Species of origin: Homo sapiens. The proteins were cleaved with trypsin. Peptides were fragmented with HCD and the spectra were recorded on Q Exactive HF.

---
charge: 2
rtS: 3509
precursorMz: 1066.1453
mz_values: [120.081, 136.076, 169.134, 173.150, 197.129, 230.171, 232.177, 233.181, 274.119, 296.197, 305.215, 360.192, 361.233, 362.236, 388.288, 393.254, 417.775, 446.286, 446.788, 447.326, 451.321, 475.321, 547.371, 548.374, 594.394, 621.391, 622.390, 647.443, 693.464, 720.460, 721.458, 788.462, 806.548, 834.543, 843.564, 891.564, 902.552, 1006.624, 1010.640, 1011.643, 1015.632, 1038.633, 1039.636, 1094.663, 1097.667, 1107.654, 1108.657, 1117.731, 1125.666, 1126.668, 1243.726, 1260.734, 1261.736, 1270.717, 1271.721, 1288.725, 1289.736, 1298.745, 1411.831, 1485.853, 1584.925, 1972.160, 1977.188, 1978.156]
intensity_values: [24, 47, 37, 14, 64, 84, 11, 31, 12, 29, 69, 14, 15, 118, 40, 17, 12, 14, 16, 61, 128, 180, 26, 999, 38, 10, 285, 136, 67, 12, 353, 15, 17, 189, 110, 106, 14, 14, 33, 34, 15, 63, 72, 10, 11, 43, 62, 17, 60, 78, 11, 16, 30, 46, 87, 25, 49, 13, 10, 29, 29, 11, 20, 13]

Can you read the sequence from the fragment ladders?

Neutral precursor mass: 2130.276 Da, from m/z 1066.1453 at charge 2+.

y ions read from the C-terminal end; the starting point is water plus a proton (19.018):
y1 451.321: +432.303 = K(+304.21)
y2 548.374: +97.053 = P
y3 647.443: +99.069 = V
y5 843.564: +196.121 = a mass that would fit P + V
y6 1006.624: +163.060 = Y
Going from the last y ion to the whole peptide (MH+): 1124.66 = an open gap

b ladder, starting at 1.007 for a proton, read from the N-terminus:
b1 362.236: +361.229 = G with the terminal +304.21
b2 475.321: +113.085 = L/I
b3 622.390: +147.069 = F
b4 721.458: +99.068 = V
b5 834.543: +113.085 = L/I
b6 891.564: +57.021 = G
b7 1038.633: +147.069 = F
b8 1125.666: +87.033 = S
b9 1288.725: +163.059 = Y

Result: [+304.2071]-GLFVLGFSY[gap 196.121]VPK[+304.2071], incomplete where a mass is shown. L stands for leucine or isoleucine, which have the same mass.

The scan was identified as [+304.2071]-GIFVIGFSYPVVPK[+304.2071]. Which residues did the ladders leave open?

PV accounts for the 196.121 gap (calc. 196.121).
Peptide mass: 2130.274 Da (calculated).

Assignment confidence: secure, 99%
Fragment assignments:
| m/z | ion |
|---|---|
| 451.321 | y1 |
| 548.374 | y2 |
| 647.443 | y3 |
| 843.564 | y5 |
| 1006.624 | y6 |
| 362.236 | b1 |
| 475.321 | b2 |
| 622.390 | b3 |
| 721.458 | b4 |
| 834.543 | b5 |
| 891.564 | b6 |
| 1038.633 | b7 |
| 1125.666 | b8 |
| 1288.725 | b9 |
| 1107.654 | b8-H2O |
| 1270.717 | b9-H2O |
| 447.326 | a2 |
| 594.394 | a3 |
| 693.464 | a4 |
| 806.548 | a5 |
| 1010.640 | a7 |
| 1097.667 | a8 |
| 1260.734 | a9 |
| 169.134 | int(PV-CO) |
| 197.129 | int(PV) |
| 296.197 | int(PVV) |
| 360.192 | int(YPV) |
| 120.081 | imm(F) |
| 136.076 | imm(Y) |
| 305.215 | intact tag |
| 1011.643 | a7 M+1 |
| 1039.636 | b7 M+1 |
| 1126.668 | b8 M+1 |